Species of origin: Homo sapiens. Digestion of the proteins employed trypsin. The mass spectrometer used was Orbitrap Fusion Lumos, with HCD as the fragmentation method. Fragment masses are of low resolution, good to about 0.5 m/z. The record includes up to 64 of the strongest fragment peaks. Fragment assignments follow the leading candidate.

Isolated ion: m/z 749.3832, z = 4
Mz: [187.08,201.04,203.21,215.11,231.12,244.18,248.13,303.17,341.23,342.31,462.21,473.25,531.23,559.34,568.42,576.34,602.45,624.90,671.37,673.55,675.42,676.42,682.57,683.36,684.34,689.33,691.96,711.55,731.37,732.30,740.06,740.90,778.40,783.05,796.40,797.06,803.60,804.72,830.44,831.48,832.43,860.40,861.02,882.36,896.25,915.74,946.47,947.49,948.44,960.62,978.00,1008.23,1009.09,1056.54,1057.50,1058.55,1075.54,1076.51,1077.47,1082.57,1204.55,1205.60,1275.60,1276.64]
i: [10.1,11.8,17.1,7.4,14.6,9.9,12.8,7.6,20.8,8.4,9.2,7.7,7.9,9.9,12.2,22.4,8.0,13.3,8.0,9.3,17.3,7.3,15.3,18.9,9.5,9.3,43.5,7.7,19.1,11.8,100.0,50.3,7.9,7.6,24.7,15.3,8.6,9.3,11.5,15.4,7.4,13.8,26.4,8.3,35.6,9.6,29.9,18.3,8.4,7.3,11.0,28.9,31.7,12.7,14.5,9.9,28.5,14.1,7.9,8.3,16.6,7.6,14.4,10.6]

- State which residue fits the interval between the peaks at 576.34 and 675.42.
  The peaks are 99.08 apart, matching valine (V) with residue mass 99.07.

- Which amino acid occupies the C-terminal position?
  K = lysine.

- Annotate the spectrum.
  248.13  y2
462.21  y4
576.34  y5
675.42  y6
831.48  y7
946.47  y8
1075.54  y9
1204.55  y10
1275.60  y11
778.40  b7
568.42  b10²⁺
624.90  b11²⁺
682.57  b12²⁺
740.06  b13²⁺
796.40  b14²⁺
531.23  b14³⁺
860.40  b15²⁺
896.25  b16²⁺
960.62  b17²⁺
1082.57  b19²⁺
231.12  y2-NH3
1057.50  y9-H2O
676.42  y6 isotope
832.43  y7 isotope
947.49  y8 isotope
1076.51  y9 isotope
1205.60  y10 isotope
1276.64  y11 isotope

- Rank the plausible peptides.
  KALQEAHQQTLDDLQAEEDK[Formyl]VNTLTK 0.90

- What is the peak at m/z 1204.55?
  Ion y10 is the peak at m/z 1204.55: the last 10 residues (EEDKVNTLTK), charge 1+.